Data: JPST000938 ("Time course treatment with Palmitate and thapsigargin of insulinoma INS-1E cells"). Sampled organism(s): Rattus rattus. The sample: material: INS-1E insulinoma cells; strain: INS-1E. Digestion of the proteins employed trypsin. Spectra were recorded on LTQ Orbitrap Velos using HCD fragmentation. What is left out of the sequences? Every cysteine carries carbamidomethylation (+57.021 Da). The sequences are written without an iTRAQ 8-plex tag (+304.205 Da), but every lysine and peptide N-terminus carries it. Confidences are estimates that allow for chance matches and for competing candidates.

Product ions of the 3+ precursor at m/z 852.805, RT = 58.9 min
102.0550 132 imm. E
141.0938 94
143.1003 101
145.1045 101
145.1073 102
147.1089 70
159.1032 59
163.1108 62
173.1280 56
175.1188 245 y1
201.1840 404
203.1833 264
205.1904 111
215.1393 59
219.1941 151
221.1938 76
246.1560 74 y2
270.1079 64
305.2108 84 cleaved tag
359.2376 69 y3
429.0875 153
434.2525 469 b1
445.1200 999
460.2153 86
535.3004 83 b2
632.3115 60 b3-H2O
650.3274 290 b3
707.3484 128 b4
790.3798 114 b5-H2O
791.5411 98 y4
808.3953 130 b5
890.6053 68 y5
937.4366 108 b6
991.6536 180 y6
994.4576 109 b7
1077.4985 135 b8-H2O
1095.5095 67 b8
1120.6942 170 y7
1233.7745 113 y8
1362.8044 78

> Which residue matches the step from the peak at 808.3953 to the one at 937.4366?
The gap comes to 129.0413. The residue that fits is glutamate (E), residue mass 129.0426.

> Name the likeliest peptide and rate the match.
ETDGTEGTVEIETVKLAR
Match confidence: near certain, 99%